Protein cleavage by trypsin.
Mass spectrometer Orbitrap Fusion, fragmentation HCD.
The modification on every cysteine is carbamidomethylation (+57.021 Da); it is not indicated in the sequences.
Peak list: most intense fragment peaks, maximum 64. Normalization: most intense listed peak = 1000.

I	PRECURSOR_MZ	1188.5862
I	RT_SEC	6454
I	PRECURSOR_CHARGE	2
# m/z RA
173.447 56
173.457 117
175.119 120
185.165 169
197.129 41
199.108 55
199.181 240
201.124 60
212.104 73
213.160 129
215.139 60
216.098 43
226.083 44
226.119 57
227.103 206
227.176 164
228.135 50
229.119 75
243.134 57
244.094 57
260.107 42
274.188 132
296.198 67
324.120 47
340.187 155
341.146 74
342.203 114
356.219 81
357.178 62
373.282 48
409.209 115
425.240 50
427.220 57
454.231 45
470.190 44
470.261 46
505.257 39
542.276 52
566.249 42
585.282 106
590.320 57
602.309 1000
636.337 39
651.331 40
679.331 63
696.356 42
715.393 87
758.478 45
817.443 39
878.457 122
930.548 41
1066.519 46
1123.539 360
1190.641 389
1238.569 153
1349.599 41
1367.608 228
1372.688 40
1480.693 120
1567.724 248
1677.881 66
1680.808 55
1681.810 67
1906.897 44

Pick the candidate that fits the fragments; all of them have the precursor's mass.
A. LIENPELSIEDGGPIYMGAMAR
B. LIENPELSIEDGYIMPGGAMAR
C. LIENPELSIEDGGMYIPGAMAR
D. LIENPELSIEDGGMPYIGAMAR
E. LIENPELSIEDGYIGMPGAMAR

C fits best. Ion matches (b and y): 14 for A, 14 for B, 17 for C, 15 for D and 15 for E.

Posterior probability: 99%
Identified fragments: y1+ at 175.119, PE-CO internal at 199.108, a2+ at 199.181, LS internal at 201.124, NP internal at 212.104, IE-CO internal at 215.139, EN-CO internal at 216.098, EN-H2O internal at 226.083, PGA internal at 226.119, PE internal at 227.103, b2+ at 227.176, IE internal at 243.134, EN internal at 244.094, GAM internal at 260.107, PEL internal at 340.187, ENP internal at 341.146, b3+ at 356.219, IEN internal at 357.178, PELS internal at 427.220, IENP internal at 454.231, ENPE internal at 470.190, b4+ at 470.261, y5+ at 505.257, y6-NH3+ at 585.282, y6+ at 602.309, b6-NH3+ at 679.331, b6+ at 696.356, y7+ at 715.393, y8+ at 878.457, y10+ at 1066.519, y11+ at 1123.539, y12+ at 1238.569, y13-H2O+ at 1349.599, y13+ at 1367.608, y14+ at 1480.693, y15+ at 1567.724, y16+ at 1680.808, y16+ 13C at 1681.810, y18+ at 1906.897